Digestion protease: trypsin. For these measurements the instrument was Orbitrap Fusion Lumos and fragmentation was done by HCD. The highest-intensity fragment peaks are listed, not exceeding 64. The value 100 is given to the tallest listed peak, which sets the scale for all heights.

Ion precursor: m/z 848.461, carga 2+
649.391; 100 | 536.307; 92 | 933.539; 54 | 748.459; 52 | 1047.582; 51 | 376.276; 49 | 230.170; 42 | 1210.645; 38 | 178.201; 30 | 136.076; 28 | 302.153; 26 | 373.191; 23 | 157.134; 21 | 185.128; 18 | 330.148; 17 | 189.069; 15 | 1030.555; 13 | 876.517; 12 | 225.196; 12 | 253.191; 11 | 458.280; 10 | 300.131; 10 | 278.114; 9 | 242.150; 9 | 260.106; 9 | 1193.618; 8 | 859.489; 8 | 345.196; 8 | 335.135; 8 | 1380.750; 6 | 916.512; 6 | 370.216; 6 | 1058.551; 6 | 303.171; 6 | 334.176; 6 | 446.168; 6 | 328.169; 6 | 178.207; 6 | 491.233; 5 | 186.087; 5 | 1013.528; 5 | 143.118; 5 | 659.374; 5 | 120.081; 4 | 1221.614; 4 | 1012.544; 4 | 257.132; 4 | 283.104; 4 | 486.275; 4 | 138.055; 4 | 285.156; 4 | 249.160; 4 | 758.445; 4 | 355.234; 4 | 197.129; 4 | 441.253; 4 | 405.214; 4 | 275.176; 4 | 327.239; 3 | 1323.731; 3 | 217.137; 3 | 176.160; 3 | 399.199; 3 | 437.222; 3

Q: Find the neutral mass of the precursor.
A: 1694.907 Da = 2 × (m/z − 1.00728).

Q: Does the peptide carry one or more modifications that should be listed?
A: The answer is yes: carbamidomethylation on C12 and a TMT 6/10/11-plex tag on K13.

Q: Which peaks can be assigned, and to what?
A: 376.276 (y(1)), 536.307 (y(2)), 649.391 (y(3)), 748.459 (y(4)), 876.517 (y(5)), 933.539 (y(6)), 1047.582 (y(7)), 1210.645 (y(8)), 1323.731 (y(9)), 1380.750 (y(10)), 185.128 (b(2)), 373.191 (b(4)), 486.275 (b(5)), 859.489 (y(5)-NH3), 916.512 (y(6)-NH3), 1030.555 (y(7)-NH3), 1193.618 (y(8)-NH3), 157.134 (a(2)), 345.196 (a(4)), 458.280 (a(5)), 186.087 (GQ internal), 189.069 (MG internal), 278.114 (YN internal), 285.156 (GQV internal), 300.131 (NGQ internal), 302.153 (LMG internal), 334.176 (GLY internal), 335.135 (YNG internal), 399.199 (NGQV internal), 136.076 (immonium Y), 230.170 (cleaved tag)

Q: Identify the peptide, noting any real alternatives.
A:
- ALMGLYNGQVLC(+57.02)K(+229.16) (very strong)

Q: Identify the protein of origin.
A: Trifunctional enzyme subunit alpha, mitochondrial (Hadha, Q8BMS1), residues 338 to 350.

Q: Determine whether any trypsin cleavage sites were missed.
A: Missed cleavages: none.

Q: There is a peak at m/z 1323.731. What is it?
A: At m/z 1323.731: y(9), corresponding to the last 9 residues (LYNGQVLCK), charge 1+.

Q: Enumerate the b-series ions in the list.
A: b2, b4 and b5.